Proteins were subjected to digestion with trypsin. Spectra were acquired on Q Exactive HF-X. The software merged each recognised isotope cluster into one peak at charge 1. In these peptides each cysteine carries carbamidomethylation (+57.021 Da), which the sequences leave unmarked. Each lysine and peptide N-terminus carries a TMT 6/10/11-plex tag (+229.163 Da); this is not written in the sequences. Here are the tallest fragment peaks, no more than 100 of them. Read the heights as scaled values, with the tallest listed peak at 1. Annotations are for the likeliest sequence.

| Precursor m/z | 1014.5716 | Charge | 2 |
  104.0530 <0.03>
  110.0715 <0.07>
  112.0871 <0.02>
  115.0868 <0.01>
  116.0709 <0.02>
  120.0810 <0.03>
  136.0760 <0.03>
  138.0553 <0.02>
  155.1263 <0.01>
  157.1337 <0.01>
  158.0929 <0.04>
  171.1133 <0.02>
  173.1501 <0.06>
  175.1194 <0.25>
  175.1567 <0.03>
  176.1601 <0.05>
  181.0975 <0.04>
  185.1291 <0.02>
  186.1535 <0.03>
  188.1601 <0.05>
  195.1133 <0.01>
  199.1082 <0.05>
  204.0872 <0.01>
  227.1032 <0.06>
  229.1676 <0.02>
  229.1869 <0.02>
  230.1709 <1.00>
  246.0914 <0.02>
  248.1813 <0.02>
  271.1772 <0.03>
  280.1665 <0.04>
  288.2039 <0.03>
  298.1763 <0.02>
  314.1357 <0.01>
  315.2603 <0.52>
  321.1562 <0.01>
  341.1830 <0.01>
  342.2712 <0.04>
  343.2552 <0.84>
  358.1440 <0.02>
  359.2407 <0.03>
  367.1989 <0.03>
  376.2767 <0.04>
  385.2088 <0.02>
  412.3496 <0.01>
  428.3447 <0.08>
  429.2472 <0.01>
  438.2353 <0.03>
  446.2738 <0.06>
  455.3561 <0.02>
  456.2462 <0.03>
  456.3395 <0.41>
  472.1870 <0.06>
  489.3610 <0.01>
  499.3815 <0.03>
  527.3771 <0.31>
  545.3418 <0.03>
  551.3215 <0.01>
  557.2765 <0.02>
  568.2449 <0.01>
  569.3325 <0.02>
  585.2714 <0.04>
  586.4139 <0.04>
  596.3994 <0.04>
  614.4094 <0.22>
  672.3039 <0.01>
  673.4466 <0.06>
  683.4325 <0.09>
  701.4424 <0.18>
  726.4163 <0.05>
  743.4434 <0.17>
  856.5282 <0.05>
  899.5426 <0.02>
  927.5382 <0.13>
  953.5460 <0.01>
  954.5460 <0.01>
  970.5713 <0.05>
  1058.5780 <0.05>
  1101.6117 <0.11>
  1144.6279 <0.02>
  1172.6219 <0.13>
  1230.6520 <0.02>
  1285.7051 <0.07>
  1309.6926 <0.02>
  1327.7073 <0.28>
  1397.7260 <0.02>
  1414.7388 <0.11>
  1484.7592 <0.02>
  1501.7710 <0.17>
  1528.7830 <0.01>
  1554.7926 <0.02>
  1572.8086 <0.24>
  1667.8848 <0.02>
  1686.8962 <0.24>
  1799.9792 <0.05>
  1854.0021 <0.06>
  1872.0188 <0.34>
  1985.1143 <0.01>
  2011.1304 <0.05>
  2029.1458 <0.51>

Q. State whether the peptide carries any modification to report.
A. The answer is no.

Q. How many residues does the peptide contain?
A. It contains 17 residues.

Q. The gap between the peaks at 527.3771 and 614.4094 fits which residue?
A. A difference of 87.0323 is observed; it matches serine (S), residue mass 87.0320.

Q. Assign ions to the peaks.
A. y1 +R (175.1194) | y2 +L (288.2039) | y3 +A (359.2407) | y4 +S (446.2738) | y5 +V (545.3418) | y7 +PT (743.4434) | y8 +L (856.5282) | y9 +N (970.5713) | y10 +M (1101.6117) | y11 +E (1230.6520) | y12 +P (1327.7073) | y13 +S (1414.7388) | y14 +S (1501.7710) | y15 +A (1572.8086) | b1 +I (343.2552) | b2 +I (456.3395) | b3 +A (527.3771) | b4 +S (614.4094) | b5 +S (701.4424) | b7 +PE (927.5382) | b8 +M (1058.5780) | b9 +N (1172.6219) | b10 +L (1285.7051) | y1-NH3 (158.0929) | y2-NH3 (271.1772) | y4-NH3 (429.2472) | y7-NH3 (726.4163) | y9-NH3 (953.5460) | y12-H2O (1309.6926) | y13-NH3 (1397.7260) | y15-H2O (1554.7926) | y16-H2O (1667.8848) | b4-H2O (596.3994) | b5-H2O (683.4325) | a1 (315.2603) | a2 (428.3447) | a3 (499.3815) | a4 (586.4139) | a5 (673.4466) | a7 (899.5426) | a9 (1144.6279) | internal IA-CO (157.1337) | internal PT-CO (171.1133) | internal PT-H2O (181.0975) | internal IA (185.1291) | internal PT (199.1082) | internal PE (227.1032) | internal MN (246.0914) | internal PTV-H2O (280.1665) | internal PTV (298.1763) | internal SPE (314.1357) | internal PEM (358.1440) | internal PTVS (385.2088) | internal PTVSA (456.2462) | internal PEMN (472.1870) | internal PTVSAL (569.3325) | internal PEMNL (585.2714) | immonium M (104.0530) | immonium R-NH3 (112.0871) | tag ion (230.1709) | y9-NH3 M+1 (954.5460)

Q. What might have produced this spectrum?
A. IIASSPEMNLPTVSALR [0.99]

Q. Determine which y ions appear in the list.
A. y1, y2, y3, y4, y5, y7, y8, y9, y10, y11, y12, y13, y14 and y15.

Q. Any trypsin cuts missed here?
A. None present.

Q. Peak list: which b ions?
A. b1, b2, b3, b4, b5, b7, b8, b9 and b10.

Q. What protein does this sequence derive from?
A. Pyrroline-5-carboxylate reductase 2 (PYCR2, Q96C36), residues 30 to 46.